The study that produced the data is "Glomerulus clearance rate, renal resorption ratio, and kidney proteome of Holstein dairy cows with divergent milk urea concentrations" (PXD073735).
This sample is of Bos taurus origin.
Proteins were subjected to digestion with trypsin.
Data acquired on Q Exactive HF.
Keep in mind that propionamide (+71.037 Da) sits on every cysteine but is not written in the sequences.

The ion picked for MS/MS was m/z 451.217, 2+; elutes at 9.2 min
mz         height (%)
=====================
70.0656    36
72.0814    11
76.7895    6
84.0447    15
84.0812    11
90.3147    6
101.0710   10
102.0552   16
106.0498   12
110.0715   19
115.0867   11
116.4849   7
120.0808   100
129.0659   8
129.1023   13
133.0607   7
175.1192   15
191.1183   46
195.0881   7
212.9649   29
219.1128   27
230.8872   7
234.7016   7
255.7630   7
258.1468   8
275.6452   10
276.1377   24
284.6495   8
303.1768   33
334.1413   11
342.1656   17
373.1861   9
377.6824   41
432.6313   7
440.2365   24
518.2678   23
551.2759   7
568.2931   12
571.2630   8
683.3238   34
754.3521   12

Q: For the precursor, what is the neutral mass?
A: With 1.00728 as the proton mass, (m/z − 1.00728) × 2 = 900.419 Da.

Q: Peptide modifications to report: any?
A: Nope.

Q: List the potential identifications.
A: {"FADQHGAR": 0.99}

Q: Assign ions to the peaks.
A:
| m/z | ion |
|---|---|
| 175.1192 | y1+ |
| 303.1768 | y3+ |
| 440.2365 | y4+ |
| 568.2931 | y5+ |
| 284.6495 | y5++ |
| 683.3238 | y6+ |
| 342.1656 | y6++ |
| 754.3521 | y7+ |
| 377.6824 | y7++ |
| 219.1128 | b2+ |
| 334.1413 | b3+ |
| 551.2759 | y5-NH3+ |
| 276.1377 | y5-NH3++ |
| 191.1183 | a2+ |
| 129.0659 | GA internal |
| 195.0881 | HG internal |
| 84.0447 | imm Q-NH3 |
| 101.0710 | imm Q |
| 110.0715 | imm H |
| 120.0808 | imm F |

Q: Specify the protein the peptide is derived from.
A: Organic cation transporter-like protein 2 (SLC22A18, A0AAA9S8R7), residues 106 to 113.